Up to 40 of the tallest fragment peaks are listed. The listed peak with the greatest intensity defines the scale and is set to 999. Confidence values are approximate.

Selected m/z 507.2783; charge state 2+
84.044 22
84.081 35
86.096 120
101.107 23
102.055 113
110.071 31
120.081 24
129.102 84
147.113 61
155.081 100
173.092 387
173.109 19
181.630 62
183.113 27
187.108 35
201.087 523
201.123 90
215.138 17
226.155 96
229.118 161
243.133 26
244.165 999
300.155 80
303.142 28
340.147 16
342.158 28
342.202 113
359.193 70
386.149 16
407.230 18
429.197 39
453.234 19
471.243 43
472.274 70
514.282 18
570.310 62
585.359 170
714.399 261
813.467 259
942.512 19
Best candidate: AEVELLDPK
Chance of being right: 0.99
PTMs: none | Error: -2.0 ppm | Intensity explained: 88% | Bonds covered: 8 of 8 | Residues the ladder does not order: none
Peak assignments: immonium E-H2O 84.044, immonium K-NH3 84.081, immonium L/I 86.096, immonium K 101.107, immonium E 102.055, y1-H2O 129.102, y1 147.113, a2 173.092, b2 201.087, internal-EV-CO 201.123, internal-EL-CO 215.138, y2-H2O 226.155, internal-EV 229.118, internal-EL 243.133, y2 244.165, b3 300.155, internal-VEL 342.202, y3 359.193, b4 429.197, internal-EVEL 471.243, y4 472.274, y5 585.359, y6 714.399, y7 813.467, y8 942.512

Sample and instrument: In terms of species, the sample is from Arabidopsis thaliana. Immunoprecipitation of tagged DCS proteins, on-bead Lys-C/trypsin digestion, StageTip cleanup; Easy-nLC 1200 with a 35 cm C18 column, 75 min gradient; Orbitrap Eclipse DDA with HCD fragmentation and ion-trap MS2. Sample details: genotype: DCS1 overexpression (YFP tag); treatment: immunoprecipitation bait DCS1 (YFP tag). The digest was prepared with trypsin. Fragmentation = HCD.